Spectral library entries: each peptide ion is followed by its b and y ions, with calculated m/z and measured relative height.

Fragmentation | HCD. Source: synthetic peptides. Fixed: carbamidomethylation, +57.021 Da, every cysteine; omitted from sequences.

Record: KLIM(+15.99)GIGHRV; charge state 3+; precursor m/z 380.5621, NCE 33
468.268 = 1.00 y4
638.373 = 0.21 y6
355.270 = 0.13 b3
411.246 = 0.13 y3
234.638 = 0.12 y4^2+
559.327 = 0.10 b5
206.127 = 0.09 y3^2+
393.208 = 0.07 y7^2+
785.409 = 0.06 y7
581.352 = 0.06 y5
251.657 = 0.06 b4^2+
274.187 = 0.06 y2
118.086 = 0.05 y1
449.750 = 0.05 y8^2+
502.306 = 0.03 b4
242.186 = 0.03 b2
506.292 = 0.02 y9^2+
291.180 = 0.02 y5^2+
319.690 = 0.02 y6^2+
365.220 = 0.01 b7^2+
280.167 = 0.01 b5^2+

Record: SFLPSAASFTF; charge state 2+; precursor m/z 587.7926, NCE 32
166.086 = 1.00 y1
235.108 = 0.74 b2
267.134 = 0.49 y2
348.192 = 0.11 b3
414.202 = 0.11 y3
532.277 = 0.10 b5

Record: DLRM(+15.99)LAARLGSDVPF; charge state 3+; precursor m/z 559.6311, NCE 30
658.343 = 1.00 b12^2+
263.139 = 0.60 y2
707.877 = 0.58 b13^2+
600.830 = 0.06 b11^2+
166.086 = 0.01 y1
362.207 = 0.01 y3
472.261 = 0.01 b8^2+
385.219 = 0.01 b3
358.692 = 0.01 b6^2+
528.803 = 0.01 b9^2+
787.413 = 0.01 b7
229.118 = 0.01 b2
645.339 = 0.01 b5
323.173 = 0.01 b5^2+

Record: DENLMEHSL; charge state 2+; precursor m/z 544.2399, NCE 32
245.077 = 1.00 b2
616.276 = 0.63 y5
132.102 = 0.60 y1
110.071 = 0.57 H immonium
356.193 = 0.57 y3
359.120 = 0.50 b3
843.403 = 0.33 y7
485.235 = 0.24 y4
729.360 = 0.17 y6
472.204 = 0.15 b4

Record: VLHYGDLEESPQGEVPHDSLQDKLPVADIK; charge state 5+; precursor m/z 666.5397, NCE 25
729.387 = 1.00 y20^3+
260.197 = 0.25 y2
758.397 = 0.24 y21^3+
528.753 = 0.18 b9^2+
798.414 = 0.17 b7
927.457 = 0.15 b8
642.382 = 0.15 y6
464.232 = 0.13 b8^2+
572.269 = 0.13 b10^2+
838.454 = 0.12 y15^2+
654.349 = 0.12 y18^3+
1056.500 = 0.11 b9
685.330 = 0.11 b6
1143.532 = 0.09 b10
981.021 = 0.08 y18^2+
697.036 = 0.06 y19^3+
801.411 = 0.04 y22^3+
350.219 = 0.04 b3
321.695 = 0.04 y6^2+
399.711 = 0.04 b7^2+
147.113 = 0.04 y1
559.305 = 0.03 y15^3+
887.989 = 0.03 y16^2+
513.282 = 0.03 b4
755.466 = 0.02 y7
663.885 = 0.02 y12^2+
1045.050 = 0.02 y19^2+
721.398 = 0.02 y13^2+
343.169 = 0.02 b6^2+
592.328 = 0.02 y16^3+
570.303 = 0.01 b5
378.237 = 0.01 y7^2+
442.284 = 0.01 y8^2+
789.928 = 0.01 y14^2+
1093.576 = 0.01 y20^2+
213.160 = 0.01 b2
446.261 = 0.01 y4
952.510 = 0.01 y17^2+
883.561 = 0.01 y8
635.342 = 0.01 y17^3+
375.224 = 0.01 y3
998.588 = 0.01 y9
499.798 = 0.01 y9^2+

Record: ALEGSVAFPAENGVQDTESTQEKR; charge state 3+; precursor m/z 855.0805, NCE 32
894.922 = 1.00 y16^2+
968.456 = 0.26 y17^2+
1221.571 = 0.19 y10
185.128 = 0.19 b2
1003.974 = 0.16 y18^2+
1093.512 = 0.14 y9
175.119 = 0.13 y1
978.485 = 0.13 y8
846.395 = 0.11 y15^2+
748.395 = 0.10 y6
1491.703 = 0.08 y13
303.214 = 0.07 y2
1788.836 = 0.07 y16
877.437 = 0.07 y7
746.355 = 0.06 y13^2+
1320.639 = 0.06 y11
1125.535 = 0.06 y21^2+
1377.661 = 0.06 y12
1053.509 = 0.05 y19^2+
371.193 = 0.05 b4
810.877 = 0.05 y14^2+
661.363 = 0.05 y5
314.171 = 0.03 b3
775.398 = 0.03 b8
872.451 = 0.02 b9
458.225 = 0.02 b5
628.330 = 0.02 b7
611.289 = 0.02 y10^2+

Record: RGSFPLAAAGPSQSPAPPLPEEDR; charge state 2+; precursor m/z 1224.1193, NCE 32
175.119 = 1.00 y1
290.146 = 0.28 y2
952.473 = 0.23 y8
645.284 = 0.19 y5
419.188 = 0.18 y3
1495.765 = 0.18 b16
1120.563 = 0.12 y10
1207.595 = 0.11 y11
1327.675 = 0.10 b14
448.230 = 0.09 b4
871.478 = 0.08 b9
800.441 = 0.07 b8
928.500 = 0.07 b10
1240.643 = 0.06 b13
729.404 = 0.06 b7
1576.760 = 0.05 y15
658.367 = 0.05 b6
214.130 = 0.05 b2
1802.955 = 0.04 b19
1519.739 = 0.04 y14
1647.797 = 0.03 y16
855.421 = 0.03 y7
301.162 = 0.03 b3
1718.834 = 0.03 y17
664.341 = 0.03 b14^2+
1112.585 = 0.02 b12
1789.871 = 0.02 y18
758.368 = 0.02 y6
1335.654 = 0.02 y12
1146.069 = 0.01 y23^2+
1000.508 = 0.01 y20^2+
1079.550 = 0.01 b22^2+

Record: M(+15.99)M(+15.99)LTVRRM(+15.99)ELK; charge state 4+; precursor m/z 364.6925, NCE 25
387.897 = 1.00 y9^3+
350.203 = 0.95 y8^3+
436.909 = 0.21 y10^3+
260.197 = 0.16 y2
147.113 = 0.13 y1
524.800 = 0.12 y8^2+
316.520 = 0.09 y7^3+
460.744 = 0.08 b7^2+
399.524 = 0.06 b9^3+
424.742 = 0.05 y6^2+
295.078 = 0.03 b2
581.342 = 0.03 y9^2+
389.239 = 0.02 y3